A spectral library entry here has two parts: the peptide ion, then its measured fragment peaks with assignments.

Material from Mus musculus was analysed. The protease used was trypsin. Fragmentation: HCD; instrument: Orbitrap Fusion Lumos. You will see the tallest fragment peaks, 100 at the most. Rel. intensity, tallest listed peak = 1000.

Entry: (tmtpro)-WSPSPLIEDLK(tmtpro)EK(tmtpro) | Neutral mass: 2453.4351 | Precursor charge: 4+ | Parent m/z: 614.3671
mz        int       Ion
115.087   30
157.097   37        int. SP-CO
167.082   67        int. SP-H2O
178.263   45
183.149   323       int. PL-CO
185.092   53        int. SP
199.181   24
211.144   330       int. PL
215.139   35        int. IE-CO
230.171   159
232.177   30
243.134   54        int. IE
245.077   23        int. ED
248.195   28
281.680   25        y2-H2O²⁺
305.215   216       whole tag
324.196   40
324.229   58        int. PLI
331.139   24
358.161   80        int. IED
372.704   160
381.709   41
388.288   240
407.234   43
412.225   31
421.230   150
430.236   111
449.269   32
451.320   360       y1
453.271   46        int. PLIE
461.305   60
463.299   83        a1
463.775   23
477.772   51
486.778   92
491.294   351       b1
506.336   29
506.837   498       y3²⁺
546.395   31        int. LK(tmtpro)
550.332   42        a2
560.316   215       b2-H2O
562.353   92        y2-H2O
563.380   377       y4²⁺
565.019   51        y9³⁺
568.298   94        int. PLIED
577.325   31
578.327   823       b2
580.364   440       y2
611.887   27        y5-H2O²⁺
620.892   564       y5²⁺
661.422   72        int. DLK(tmtpro)
676.409   155       y6-H2O²⁺
684.913   38
685.414   882       y6²⁺
732.952   30        y7-H2O²⁺
734.417   159       a4
739.432   26
741.456   30
741.956   606       y7²⁺
744.401   712       b4-H2O
761.409   29
762.411   1000      b4
769.966   22
790.464   122       int. EDLK(tmtpro)
798.498   140       y8²⁺
830.476   36
847.025   214       y9²⁺
852.531   31
855.547   36
856.544   37
857.553   51
903.550   37
919.507   43
944.554   108       a6
954.537   23        b6-H2O
965.620   25
968.628   28
969.628   35
970.635   51
972.548   476       b6
1032.591  22
1080.638  27
1083.653  32
1084.658  41
1085.655  76
1196.691  24
1197.688  25
1209.687  38
1210.689  40
1212.694  54
1213.701  58
1214.703  84
1215.703  86
1322.770  34
1325.779  39
1326.785  45
1327.786  71
1328.788  73
1536.918  26
1538.928  28
Certainty: firm

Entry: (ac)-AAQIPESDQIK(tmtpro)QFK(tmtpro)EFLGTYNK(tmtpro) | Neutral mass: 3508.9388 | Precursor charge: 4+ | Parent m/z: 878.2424
mz        int       Ion
101.071   73        imm. Q
110.071   44
120.081   57        imm. F
136.075   59        imm. Y
157.097   33        a2
173.150   26
178.260   240
183.077   29
185.092   565       b2
199.108   51        int. PE-CO
200.092   29
200.103   1000      int. AQ
202.119   337
214.155   42
227.103   67        int. PE
230.170   232
232.177   25
268.166   39
295.141   28        b3-H2O
305.214   136       whole tag
313.151   690       b3
314.133   32        int. PES
323.225   75
348.257   107
388.289   123
398.240   26        a4
418.299   24
426.235   94        b4
429.162   37        int. PESD
434.257   48
446.190   28
451.320   280       y1
461.305   33
468.276   33
522.358   34
551.806   40
557.221   76        int. PESDQ
565.304   33
565.363   235       y2
616.334   26
642.310   32
647.363   29
670.302   50        int. PESDQI
693.354   36
693.422   88
696.382   24
709.422   23        int. FK(tmtpro)E
728.427   116       y3
730.375   36
765.476   25
779.450   35
800.135   33
805.812   49        y12³⁺
817.404   27
829.477   79        y4
834.372   55
854.502   68        y9²⁺
857.000   23
860.481   47
868.486   32        y5-H2O
880.860   25
886.495   288       y5
905.519   99
928.035   73        y10²⁺
930.528   24
953.545   83        y16³⁺
970.046   122
983.550   40        y11-NH3²⁺
992.060   54        y11²⁺
996.894   43
999.583   112       y6
1022.910  50
1028.911  389       y18³⁺
1043.578  125
1066.941  36
1067.531  23
1086.123  41
1100.117  74
1100.619  133
1102.607  88
1128.636  75        y7-H2O
1130.654  39
1131.141  27
1136.518  67
1146.647  79        y7
1157.648  24
1170.145  36
1208.720  32
1230.655  45
1231.684  26
1251.688  25
1275.690  49        y8
1349.729  42
1352.754  39
1377.734  30
1428.773  39
1455.296  31
1456.292  40
1462.791  31
1463.796  108
Certainty: firm